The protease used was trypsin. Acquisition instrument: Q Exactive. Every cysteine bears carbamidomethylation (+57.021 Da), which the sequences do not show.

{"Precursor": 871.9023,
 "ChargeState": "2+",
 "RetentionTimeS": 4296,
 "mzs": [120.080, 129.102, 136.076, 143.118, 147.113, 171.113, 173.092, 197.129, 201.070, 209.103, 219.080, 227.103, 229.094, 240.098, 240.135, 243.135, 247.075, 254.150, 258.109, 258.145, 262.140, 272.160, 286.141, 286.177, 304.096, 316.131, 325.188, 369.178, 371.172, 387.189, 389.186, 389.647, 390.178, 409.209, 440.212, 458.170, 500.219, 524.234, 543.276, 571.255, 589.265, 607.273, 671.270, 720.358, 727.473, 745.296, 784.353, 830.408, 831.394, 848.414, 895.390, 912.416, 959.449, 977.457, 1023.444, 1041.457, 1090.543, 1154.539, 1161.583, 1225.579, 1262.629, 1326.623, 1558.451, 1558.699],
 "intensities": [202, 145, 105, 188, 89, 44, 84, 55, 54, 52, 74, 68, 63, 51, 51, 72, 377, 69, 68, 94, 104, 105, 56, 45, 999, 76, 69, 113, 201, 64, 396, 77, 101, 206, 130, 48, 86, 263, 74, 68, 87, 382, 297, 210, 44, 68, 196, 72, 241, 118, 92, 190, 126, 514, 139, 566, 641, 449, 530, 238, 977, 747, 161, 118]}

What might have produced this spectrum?
MDGITALEQIM(+15.99)DFDK 0.99

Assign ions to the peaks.
| m/z | ion |
|---|---|
| 120.080 | F immonium |
| 129.102 | y1-H2O+ |
| 143.118 | GI-CO internal |
| 147.113 | y1+ |
| 171.113 | GI internal |
| 173.092 | TA internal |
| 219.080 | a2+ |
| 240.098 | EQ-H2O internal |
| 243.135 | LE internal |
| 247.075 | b2+ |
| 254.150 | GIT-H2O internal |
| 258.109 | EQ internal |
| 262.140 | y2+ |
| 272.160 | GIT internal |
| 286.141 | DGI internal |
| 286.177 | ITA internal |
| 304.096 | b3+ |
| 387.189 | DGIT internal |
| 389.186 | QIM(+15.99) internal |
| 409.209 | y3+ |
| 500.219 | b5-H2O+ |
| 524.234 | y4+ |
| 571.255 | b6-H2O+ |
| 589.265 | b6+ |
| 607.273 | y5-CH4SO+ |
| 671.270 | y5+ |
| 720.358 | y12++ |
| 784.353 | y6+ |
| 831.394 | b8+ |
| 848.414 | y7-CH4SO+ |
| 895.390 | y7-NH3+ |
| 912.416 | y7+ |
| 959.449 | b9+ |
| 977.457 | y8-CH4SO+ |
| 1023.444 | y8-H2O+ |
| 1041.457 | y8+ |
| 1090.543 | y9-CH4SO+ |
| 1154.539 | y9+ |
| 1161.583 | y10-CH4SO+ |
| 1225.579 | y10+ |
| 1262.629 | y11-CH4SO+ |
| 1326.623 | y11+ |

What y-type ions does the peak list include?
y1, y2, y3, y4, y5, y6, y7, y8, y9, y10, y11 and y12.